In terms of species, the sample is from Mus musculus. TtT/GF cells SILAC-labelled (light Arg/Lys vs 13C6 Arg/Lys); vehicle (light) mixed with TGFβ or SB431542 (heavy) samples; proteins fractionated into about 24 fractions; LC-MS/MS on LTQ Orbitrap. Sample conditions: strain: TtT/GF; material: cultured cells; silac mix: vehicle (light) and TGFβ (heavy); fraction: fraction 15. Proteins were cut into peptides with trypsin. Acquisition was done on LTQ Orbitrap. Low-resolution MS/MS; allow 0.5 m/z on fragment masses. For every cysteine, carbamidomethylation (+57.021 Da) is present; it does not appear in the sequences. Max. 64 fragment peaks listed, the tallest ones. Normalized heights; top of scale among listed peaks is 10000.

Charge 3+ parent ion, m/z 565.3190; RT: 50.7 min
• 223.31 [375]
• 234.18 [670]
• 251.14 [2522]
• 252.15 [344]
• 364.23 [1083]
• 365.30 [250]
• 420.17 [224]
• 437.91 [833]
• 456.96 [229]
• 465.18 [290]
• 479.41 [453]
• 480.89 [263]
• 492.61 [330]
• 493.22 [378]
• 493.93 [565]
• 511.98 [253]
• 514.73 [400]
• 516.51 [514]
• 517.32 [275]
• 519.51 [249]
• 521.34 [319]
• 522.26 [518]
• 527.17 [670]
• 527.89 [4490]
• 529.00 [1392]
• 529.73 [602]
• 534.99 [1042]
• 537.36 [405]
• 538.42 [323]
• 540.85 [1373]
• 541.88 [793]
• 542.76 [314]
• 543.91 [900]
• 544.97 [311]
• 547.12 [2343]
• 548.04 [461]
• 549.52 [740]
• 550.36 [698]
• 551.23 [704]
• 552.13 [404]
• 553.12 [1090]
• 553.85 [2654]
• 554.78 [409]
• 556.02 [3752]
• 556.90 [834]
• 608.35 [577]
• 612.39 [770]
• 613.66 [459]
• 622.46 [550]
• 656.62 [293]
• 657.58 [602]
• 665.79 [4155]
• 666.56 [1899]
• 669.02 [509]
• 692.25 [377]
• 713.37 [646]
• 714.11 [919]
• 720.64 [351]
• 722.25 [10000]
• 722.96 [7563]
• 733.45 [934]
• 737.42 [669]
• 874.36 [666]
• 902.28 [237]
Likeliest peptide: LHISQLQHENSILR[Label:13C(6)] - 0.99
PTMs: a heavy SILAC label on R14; Chemical formula: C67[13C]6H122N24O22; Theoretical neutral mass: 1692.9367 Da; Mass error: -0.9 ppm; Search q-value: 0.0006; Source protein: Dynactin subunit 1 (Dctn1, O08788); Location: 1102-1115; Organism: Mus musculus
What each peak is: b2+ = 251.14, b3+ = 364.23, b3+ iso1 = 365.30, y7++ = 437.91, y13+++ = 527.89, b9-H2O++ = 534.99, b9++ = 543.91, y5+ = 608.35, y10++ = 622.46, y11++ = 665.79, y12++ = 722.25, y6+ = 737.42, y7+ = 874.36